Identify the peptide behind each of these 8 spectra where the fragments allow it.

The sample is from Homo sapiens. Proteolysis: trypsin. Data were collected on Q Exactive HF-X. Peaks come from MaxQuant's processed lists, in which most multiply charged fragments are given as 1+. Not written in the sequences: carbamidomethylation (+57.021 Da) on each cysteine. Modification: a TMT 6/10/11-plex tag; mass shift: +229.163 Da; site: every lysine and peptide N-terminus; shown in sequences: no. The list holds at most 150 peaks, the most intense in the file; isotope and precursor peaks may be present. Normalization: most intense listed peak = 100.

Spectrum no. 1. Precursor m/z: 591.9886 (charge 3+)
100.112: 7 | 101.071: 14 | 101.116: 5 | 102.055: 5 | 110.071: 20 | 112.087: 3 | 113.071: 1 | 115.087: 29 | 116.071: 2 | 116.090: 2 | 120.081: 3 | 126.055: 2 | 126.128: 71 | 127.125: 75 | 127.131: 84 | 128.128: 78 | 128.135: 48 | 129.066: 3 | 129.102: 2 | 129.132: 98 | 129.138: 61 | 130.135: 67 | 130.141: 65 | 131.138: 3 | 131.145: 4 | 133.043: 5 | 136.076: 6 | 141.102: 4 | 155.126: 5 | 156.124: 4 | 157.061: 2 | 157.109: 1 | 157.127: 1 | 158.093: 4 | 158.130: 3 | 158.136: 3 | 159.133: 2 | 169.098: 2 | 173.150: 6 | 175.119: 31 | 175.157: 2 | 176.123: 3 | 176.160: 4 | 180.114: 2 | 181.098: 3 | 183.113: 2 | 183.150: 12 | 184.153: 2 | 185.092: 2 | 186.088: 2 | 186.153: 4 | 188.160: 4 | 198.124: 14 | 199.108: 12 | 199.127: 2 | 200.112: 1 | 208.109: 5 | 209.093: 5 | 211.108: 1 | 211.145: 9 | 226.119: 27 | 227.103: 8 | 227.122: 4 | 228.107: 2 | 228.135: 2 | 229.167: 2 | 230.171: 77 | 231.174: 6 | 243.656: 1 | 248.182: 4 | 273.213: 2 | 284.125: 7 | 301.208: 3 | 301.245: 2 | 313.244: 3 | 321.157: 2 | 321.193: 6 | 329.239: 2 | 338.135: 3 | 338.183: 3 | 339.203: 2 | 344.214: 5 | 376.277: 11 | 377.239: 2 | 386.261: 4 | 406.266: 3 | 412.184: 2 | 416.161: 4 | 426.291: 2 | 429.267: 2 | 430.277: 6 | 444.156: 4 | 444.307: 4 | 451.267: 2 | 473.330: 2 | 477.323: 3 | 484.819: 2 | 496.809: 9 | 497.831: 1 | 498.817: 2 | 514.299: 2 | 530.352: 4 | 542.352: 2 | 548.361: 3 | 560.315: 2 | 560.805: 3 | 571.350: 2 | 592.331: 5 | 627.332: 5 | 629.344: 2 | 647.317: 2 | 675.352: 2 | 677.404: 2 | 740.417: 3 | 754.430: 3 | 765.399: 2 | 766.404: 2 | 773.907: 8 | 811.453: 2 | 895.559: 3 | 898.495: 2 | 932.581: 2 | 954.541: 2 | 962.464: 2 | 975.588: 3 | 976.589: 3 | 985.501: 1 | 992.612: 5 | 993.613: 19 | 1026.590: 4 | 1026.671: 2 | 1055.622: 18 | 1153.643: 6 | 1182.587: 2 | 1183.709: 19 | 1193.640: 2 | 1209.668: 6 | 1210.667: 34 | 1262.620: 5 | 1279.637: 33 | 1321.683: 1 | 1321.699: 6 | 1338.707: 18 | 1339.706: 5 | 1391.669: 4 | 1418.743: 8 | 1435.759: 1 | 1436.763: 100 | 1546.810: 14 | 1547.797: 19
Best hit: not identified

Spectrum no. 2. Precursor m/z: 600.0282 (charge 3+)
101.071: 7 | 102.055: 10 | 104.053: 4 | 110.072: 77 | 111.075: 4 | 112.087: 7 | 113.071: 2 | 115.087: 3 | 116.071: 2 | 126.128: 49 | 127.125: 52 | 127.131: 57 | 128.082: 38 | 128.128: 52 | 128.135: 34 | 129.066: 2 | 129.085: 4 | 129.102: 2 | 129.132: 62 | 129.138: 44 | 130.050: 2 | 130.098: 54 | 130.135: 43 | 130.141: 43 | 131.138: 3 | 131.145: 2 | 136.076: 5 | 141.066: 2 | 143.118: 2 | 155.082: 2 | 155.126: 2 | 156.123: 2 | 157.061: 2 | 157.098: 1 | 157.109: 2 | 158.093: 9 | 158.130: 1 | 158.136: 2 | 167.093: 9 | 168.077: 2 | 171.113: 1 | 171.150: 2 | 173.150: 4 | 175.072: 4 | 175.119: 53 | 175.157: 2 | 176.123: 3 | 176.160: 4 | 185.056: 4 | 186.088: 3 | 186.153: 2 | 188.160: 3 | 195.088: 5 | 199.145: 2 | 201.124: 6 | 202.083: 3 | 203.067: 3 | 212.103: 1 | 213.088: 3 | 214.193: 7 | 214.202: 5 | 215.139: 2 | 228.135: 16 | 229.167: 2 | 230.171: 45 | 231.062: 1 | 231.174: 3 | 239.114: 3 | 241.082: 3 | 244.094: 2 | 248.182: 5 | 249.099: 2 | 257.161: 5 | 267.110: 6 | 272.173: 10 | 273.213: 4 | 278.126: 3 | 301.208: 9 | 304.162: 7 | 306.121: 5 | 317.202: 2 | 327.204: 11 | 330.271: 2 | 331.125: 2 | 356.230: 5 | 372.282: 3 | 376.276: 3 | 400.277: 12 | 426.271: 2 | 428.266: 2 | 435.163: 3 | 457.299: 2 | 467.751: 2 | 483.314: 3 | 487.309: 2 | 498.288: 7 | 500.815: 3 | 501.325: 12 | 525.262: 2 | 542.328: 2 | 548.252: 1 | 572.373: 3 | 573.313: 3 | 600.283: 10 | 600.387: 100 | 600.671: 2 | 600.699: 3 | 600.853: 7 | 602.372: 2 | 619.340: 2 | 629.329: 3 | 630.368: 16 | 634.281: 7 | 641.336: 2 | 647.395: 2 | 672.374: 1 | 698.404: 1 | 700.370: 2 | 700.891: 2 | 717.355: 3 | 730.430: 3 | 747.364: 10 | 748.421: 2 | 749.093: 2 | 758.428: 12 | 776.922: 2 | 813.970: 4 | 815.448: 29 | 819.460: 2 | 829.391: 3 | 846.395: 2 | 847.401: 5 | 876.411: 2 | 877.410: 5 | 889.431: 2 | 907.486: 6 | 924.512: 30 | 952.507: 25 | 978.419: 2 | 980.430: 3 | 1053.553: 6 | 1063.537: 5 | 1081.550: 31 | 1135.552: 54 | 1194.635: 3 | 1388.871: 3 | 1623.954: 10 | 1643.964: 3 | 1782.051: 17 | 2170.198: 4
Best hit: unassigned

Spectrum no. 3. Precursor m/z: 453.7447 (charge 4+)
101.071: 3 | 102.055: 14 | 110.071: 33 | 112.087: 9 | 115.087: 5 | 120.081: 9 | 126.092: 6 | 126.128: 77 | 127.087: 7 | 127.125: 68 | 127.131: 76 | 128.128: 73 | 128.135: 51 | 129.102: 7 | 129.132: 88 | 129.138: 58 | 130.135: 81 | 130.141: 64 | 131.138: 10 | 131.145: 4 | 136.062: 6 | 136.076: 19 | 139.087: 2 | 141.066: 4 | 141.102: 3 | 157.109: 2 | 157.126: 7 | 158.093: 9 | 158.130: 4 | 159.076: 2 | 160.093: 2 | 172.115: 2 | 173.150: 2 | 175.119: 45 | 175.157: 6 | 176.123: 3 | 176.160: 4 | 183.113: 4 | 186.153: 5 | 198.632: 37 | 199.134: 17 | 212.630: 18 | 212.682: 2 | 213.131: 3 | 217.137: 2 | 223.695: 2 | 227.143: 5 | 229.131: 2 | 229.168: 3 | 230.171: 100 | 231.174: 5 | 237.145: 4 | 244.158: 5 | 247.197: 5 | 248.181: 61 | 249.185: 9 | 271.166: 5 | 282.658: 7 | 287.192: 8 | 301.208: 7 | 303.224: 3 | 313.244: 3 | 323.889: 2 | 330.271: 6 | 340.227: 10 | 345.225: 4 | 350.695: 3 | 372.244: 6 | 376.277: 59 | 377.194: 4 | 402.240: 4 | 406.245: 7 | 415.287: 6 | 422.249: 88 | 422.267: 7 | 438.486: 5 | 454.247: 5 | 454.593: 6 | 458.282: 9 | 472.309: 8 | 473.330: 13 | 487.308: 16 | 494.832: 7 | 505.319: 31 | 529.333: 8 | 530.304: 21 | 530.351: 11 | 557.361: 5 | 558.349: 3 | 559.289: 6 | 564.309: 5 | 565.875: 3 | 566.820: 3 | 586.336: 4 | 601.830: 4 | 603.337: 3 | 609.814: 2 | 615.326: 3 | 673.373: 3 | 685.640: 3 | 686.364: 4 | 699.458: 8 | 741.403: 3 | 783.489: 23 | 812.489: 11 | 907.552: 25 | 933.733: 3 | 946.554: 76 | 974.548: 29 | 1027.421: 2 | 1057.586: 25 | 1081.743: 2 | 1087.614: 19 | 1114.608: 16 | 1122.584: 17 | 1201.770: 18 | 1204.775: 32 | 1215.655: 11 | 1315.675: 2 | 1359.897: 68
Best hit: unidentified

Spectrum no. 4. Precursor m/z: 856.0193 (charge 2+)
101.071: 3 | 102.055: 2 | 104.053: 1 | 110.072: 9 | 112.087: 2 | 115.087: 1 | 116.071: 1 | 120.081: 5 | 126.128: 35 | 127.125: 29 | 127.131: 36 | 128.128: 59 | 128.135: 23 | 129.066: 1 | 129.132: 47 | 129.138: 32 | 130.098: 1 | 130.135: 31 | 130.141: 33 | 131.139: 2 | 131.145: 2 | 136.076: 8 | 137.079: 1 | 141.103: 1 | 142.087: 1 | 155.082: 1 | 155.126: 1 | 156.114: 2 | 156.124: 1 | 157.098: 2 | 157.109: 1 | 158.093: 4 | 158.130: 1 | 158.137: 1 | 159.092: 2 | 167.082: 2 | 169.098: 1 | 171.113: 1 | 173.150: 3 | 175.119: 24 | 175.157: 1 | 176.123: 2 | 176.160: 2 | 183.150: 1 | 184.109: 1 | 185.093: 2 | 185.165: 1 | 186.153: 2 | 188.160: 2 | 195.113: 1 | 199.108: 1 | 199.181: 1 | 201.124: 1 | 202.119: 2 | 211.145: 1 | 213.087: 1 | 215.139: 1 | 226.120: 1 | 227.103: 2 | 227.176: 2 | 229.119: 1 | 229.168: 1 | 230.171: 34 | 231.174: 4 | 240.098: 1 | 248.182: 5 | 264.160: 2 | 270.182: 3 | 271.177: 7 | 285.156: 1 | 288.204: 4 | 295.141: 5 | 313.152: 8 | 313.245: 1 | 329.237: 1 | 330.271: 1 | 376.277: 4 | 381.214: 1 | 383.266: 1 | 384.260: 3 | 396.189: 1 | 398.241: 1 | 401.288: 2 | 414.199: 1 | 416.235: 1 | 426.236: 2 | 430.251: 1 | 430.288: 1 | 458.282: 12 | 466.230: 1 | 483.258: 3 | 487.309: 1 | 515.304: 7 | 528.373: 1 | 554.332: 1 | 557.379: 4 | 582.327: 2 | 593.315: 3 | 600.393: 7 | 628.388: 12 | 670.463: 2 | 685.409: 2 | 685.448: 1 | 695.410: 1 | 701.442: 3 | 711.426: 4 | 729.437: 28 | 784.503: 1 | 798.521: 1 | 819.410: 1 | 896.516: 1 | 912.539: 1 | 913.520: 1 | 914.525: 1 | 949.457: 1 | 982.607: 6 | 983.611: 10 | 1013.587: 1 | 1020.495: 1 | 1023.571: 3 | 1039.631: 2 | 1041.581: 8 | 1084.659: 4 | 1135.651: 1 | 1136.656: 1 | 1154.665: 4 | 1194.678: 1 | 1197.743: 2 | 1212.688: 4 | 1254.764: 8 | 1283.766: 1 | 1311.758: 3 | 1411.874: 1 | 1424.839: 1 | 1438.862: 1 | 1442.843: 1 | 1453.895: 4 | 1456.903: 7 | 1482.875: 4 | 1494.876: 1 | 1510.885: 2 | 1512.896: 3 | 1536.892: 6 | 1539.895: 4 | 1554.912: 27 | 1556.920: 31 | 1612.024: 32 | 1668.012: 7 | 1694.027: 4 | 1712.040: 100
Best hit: unassigned

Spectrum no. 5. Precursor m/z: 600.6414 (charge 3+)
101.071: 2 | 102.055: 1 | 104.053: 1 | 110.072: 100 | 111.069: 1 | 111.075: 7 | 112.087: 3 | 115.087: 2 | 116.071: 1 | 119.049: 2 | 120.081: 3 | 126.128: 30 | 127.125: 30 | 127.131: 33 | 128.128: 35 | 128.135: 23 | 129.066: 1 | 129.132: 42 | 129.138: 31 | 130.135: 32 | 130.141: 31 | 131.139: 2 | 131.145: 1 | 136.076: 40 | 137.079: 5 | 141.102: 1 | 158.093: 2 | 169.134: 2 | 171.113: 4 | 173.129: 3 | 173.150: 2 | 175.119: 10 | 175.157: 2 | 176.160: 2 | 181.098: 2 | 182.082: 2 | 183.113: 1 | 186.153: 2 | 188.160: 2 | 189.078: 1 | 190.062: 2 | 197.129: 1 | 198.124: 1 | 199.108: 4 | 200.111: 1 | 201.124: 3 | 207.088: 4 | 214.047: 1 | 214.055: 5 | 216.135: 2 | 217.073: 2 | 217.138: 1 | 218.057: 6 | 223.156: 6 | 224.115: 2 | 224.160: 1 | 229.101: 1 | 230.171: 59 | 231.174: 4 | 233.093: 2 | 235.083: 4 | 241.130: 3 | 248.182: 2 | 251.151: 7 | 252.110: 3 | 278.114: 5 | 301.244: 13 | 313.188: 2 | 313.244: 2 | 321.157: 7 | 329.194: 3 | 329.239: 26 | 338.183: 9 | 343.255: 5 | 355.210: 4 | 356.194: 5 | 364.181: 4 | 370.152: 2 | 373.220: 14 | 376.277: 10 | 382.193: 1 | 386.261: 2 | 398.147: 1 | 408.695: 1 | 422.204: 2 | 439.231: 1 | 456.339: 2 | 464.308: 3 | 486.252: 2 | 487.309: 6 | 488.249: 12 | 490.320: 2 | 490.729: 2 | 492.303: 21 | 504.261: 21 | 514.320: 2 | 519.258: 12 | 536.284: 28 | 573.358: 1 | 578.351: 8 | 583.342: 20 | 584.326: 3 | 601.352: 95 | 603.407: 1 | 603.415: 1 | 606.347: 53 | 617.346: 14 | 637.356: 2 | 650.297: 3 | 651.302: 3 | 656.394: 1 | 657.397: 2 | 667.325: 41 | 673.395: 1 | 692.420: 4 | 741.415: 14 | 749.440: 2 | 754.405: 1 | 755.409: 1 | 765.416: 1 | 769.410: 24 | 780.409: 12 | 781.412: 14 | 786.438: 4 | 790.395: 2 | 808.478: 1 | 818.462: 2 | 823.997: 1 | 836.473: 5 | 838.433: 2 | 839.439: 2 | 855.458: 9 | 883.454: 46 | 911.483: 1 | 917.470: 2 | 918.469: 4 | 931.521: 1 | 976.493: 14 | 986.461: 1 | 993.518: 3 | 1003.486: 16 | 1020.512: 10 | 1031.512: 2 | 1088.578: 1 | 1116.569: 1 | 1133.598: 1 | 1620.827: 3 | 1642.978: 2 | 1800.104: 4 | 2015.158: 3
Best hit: not identified

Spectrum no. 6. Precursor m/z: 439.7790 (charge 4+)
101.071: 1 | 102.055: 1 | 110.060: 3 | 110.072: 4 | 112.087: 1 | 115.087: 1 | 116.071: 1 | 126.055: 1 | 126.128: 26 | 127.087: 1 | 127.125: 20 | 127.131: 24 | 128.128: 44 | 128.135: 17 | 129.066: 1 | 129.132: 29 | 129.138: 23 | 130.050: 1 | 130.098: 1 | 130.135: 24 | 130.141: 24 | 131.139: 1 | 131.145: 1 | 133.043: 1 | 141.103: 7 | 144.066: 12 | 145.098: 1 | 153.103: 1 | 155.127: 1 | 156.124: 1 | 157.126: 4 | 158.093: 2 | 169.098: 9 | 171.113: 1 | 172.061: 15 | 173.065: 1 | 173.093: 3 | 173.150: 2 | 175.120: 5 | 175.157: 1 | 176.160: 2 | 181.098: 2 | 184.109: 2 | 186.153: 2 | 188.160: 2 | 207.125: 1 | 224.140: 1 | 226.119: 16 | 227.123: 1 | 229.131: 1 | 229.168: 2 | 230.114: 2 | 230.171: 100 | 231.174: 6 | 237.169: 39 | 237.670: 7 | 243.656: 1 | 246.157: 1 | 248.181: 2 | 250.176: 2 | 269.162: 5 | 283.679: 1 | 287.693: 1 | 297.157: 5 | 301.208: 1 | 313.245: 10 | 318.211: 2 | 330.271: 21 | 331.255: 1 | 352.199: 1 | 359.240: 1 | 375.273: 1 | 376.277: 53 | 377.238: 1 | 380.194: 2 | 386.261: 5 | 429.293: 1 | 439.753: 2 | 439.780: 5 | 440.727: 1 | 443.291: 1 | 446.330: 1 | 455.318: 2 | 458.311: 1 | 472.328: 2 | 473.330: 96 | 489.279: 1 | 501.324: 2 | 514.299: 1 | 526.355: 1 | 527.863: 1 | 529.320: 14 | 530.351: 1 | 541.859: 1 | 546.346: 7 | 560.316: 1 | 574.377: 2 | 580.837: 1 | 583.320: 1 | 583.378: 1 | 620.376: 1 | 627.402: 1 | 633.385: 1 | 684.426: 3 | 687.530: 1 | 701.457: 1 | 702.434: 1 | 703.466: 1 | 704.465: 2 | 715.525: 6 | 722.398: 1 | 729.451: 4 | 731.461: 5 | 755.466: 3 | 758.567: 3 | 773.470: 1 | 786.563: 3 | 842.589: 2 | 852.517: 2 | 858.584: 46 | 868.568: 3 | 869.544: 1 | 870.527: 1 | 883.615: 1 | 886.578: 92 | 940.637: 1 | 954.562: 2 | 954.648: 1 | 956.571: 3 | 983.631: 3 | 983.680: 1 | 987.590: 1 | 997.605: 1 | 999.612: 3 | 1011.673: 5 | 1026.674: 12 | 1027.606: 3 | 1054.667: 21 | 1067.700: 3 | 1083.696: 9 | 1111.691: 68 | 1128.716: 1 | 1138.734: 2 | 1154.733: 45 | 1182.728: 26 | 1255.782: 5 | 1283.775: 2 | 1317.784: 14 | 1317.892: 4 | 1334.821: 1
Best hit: no reliable match

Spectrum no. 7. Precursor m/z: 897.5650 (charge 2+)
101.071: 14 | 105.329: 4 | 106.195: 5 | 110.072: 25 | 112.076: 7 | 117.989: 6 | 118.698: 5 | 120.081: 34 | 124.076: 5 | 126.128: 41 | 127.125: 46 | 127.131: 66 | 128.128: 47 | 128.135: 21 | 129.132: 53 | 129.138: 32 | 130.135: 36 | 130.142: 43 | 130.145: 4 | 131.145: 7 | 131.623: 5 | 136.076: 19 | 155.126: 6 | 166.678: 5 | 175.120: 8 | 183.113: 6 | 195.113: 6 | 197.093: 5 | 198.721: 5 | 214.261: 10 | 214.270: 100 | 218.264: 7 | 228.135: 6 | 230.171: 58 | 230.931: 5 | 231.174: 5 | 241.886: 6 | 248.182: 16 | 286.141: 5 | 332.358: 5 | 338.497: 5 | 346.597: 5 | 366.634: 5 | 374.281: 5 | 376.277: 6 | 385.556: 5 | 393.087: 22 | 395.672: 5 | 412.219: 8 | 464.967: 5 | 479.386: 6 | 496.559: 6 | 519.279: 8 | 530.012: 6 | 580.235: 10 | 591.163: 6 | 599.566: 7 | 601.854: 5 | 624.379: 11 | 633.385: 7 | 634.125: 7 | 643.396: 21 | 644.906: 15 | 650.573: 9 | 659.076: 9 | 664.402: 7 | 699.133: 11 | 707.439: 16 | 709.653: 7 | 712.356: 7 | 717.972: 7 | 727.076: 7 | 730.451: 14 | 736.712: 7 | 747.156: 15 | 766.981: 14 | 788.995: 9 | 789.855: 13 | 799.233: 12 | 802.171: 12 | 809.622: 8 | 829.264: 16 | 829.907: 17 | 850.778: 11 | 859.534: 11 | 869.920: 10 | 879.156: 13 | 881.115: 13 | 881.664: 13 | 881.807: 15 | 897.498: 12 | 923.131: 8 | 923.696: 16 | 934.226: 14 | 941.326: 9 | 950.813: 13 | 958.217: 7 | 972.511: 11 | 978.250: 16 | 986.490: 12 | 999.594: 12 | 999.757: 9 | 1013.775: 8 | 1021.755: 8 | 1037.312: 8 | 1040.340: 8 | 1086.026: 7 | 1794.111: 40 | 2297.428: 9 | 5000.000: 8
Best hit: no reliable match

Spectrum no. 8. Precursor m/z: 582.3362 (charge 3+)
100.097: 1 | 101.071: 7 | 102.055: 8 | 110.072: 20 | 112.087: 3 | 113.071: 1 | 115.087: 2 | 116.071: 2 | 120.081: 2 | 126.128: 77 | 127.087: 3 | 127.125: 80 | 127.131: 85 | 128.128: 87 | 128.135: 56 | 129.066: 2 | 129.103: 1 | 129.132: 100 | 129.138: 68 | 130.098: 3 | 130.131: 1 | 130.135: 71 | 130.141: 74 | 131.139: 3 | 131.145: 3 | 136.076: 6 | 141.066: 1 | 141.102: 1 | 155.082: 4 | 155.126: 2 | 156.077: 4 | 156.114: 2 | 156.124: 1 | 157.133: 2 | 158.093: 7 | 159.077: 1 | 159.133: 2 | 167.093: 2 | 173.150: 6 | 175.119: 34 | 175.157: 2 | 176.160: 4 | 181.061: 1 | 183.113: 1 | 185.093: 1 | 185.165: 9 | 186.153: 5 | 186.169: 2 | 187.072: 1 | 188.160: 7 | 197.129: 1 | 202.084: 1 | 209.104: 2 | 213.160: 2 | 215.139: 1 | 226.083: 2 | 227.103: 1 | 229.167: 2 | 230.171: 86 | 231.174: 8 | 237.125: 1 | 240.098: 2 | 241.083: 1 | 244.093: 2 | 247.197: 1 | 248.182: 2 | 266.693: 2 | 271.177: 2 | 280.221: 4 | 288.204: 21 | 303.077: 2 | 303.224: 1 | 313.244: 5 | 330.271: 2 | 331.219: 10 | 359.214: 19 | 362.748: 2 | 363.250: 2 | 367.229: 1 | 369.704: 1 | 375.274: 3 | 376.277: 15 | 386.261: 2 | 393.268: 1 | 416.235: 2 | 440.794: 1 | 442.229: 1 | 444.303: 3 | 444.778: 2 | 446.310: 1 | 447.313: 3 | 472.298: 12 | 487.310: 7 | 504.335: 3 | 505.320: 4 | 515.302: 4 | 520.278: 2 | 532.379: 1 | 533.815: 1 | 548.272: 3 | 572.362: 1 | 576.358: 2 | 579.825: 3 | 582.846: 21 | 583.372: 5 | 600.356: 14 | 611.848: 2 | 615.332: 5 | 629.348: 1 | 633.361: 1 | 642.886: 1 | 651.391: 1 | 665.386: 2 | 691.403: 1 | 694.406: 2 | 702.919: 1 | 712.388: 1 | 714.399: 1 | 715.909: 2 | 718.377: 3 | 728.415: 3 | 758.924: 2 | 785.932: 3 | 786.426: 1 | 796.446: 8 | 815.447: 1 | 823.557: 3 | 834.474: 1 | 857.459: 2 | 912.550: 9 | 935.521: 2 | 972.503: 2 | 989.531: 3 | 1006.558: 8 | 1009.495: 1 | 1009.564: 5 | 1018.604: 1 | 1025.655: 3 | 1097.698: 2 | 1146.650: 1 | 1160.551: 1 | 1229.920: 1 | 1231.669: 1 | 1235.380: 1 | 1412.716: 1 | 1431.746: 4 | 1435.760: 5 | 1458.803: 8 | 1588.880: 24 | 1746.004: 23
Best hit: ELQQENKELR (0.90)
Chemical formula: C69[13C]8H131N19[15N]2O24
Precursor error: -1.0 ppm
Intensity explained: 71%
Cleavages seen: 7 of 9
Labelled peaks: 129.132 is reporter; 128.128 is reporter; 230.171 is cleaved tag; 127.131 is reporter; 127.125 is reporter; 126.128 is reporter; 130.141 is reporter; 130.135 is reporter; 129.138 is reporter; 128.135 is reporter; 175.119 is y1; 288.204 is y2; 359.214 is b1; 600.356 is b3; 472.298 is b2; 331.219 is a1; 231.174 is cleaved tag M+1; 102.055 is E immonium; 101.071 is Q immonium; 158.093 is y1-NH3; 131.145 is reporter; 112.087 is R-NH3 immonium; 728.415 is b4; 444.303 is a2; 131.139 is reporter; 271.177 is y2-NH3; 857.459 is b5; 444.778 is y5^2; 572.362 is a3; 130.131 is reporter